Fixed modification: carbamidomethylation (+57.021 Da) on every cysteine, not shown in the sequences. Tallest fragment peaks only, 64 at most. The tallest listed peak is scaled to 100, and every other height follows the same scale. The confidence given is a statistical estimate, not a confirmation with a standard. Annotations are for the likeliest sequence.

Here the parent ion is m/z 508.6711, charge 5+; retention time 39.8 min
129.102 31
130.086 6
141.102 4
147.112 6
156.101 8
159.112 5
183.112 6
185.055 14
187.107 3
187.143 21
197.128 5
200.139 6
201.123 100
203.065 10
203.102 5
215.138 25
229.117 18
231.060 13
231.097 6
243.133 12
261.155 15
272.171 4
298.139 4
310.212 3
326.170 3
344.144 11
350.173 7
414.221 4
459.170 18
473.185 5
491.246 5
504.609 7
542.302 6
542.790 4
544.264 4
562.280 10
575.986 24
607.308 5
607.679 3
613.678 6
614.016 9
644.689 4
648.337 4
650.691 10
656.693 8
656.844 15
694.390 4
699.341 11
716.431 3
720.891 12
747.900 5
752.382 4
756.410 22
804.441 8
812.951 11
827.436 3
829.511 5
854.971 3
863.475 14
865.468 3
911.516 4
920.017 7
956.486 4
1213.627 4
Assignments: 147.112 (y1); 261.155 (y2); 491.246 (y4); 562.280 (y5); 699.341 (y6); 350.173 (y6^2); 827.436 (y7); 414.221 (y7^2); 956.486 (y8); 542.790 (y9^2); 607.308 (y10^2); 656.844 (y11^2); 720.891 (y12^2); 756.410 (y13^2); 504.609 (y13^3); 812.951 (y14^2); 542.302 (y14^3); 863.475 (y15^2); 575.986 (y15^3); 920.017 (y16^2); 613.678 (y16^3); 656.693 (y17^3); 694.390 (y18^3); 229.117 (b2); 344.144 (b3); 459.170 (b4); 129.102 (y1-H2O); 130.086 (y1-NH3); 648.337 (y11-NH3^2); 747.900 (y13-NH3^2); 804.441 (y14-NH3^2); 854.971 (y15-NH3^2); 201.123 (a2); 187.143 (internal LT-CO); 197.128 (internal LT-H2O); 200.139 (internal AK); 203.065 (internal DD-CO); 203.102 (internal TE-CO); 215.138 (internal LT); 231.060 (internal DD); 231.097 (internal TE); 243.133 (internal LE); 473.185 (internal DDLE); 614.016 (y16^3 M+1)
Interpretation: DIDDLELTLAKVEKEKHATENK
ID confidence: almost certain, 99%
Molecular formula: C109H183N29O40
Bond coverage: 19 of 21
Residues whose order the peaks leave open: D1-I2, T19-E20

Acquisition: The sample comes from Homo sapiens. Peptides were generated by digestion with trypsin. Fragmentation by HCD.